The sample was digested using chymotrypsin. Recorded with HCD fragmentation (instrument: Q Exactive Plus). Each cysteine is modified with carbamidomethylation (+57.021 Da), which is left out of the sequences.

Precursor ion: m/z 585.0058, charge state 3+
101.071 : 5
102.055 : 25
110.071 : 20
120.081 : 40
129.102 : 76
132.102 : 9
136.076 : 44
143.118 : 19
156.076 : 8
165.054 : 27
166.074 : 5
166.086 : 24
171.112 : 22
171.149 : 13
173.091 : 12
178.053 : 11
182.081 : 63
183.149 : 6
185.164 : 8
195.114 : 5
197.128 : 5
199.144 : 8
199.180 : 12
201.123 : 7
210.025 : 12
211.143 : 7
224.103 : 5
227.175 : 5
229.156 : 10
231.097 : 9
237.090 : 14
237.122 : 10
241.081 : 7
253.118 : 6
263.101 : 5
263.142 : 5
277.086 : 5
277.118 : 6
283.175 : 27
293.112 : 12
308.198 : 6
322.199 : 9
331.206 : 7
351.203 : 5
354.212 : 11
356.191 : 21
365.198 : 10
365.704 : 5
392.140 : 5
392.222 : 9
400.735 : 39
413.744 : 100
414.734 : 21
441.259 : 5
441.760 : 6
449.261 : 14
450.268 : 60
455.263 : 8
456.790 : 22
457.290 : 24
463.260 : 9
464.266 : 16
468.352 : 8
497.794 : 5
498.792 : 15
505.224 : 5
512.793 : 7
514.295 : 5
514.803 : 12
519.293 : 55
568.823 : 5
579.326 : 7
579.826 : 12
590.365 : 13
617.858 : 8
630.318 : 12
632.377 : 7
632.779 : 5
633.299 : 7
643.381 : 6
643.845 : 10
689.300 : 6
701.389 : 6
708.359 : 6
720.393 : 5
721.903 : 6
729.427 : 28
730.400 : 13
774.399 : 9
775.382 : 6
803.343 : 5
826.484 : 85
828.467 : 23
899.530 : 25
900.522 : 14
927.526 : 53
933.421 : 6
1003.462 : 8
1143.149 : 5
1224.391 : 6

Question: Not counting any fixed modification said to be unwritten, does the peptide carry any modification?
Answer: None to report.

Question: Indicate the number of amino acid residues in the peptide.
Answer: The peptide has 16 residues.

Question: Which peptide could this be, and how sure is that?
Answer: ERESKVVVPPLPGKAF
Probability: 0.99
Alternatives: none close

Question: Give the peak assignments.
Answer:
| m/z | ion |
|---|---|
| 102.055 | a1 |
| 120.081 | imm F |
| 166.086 | y1 |
| 237.122 | y2 |
| 283.175 | int. PGK |
| 308.198 | int. PPL |
| 354.212 | int. PGKA |
| 356.191 | b6-H2O++ |
| 365.198 | b6++ |
| 413.744 | y8++ |
| 414.734 | b7++ |
| 455.263 | b8-H2O++ |
| 464.266 | b8++ |
| 512.793 | b9++ |
| 519.293 | y5 |
| 579.326 | precursor-NH3+++ |
| 590.365 | int. PPLPGK |
| 617.858 | b11++ |
| 630.318 | b5 |
| 632.377 | y6 |
| 729.427 | y7 |
| 826.484 | y8 |
| 828.467 | b7 |
| 899.530 | a8 |
| 927.526 | b8 |

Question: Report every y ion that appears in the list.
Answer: y1, y2, y5, y6, y7 and y8.

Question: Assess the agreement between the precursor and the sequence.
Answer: Theory gives m/z 585.0051; the error is then +1.2 ppm.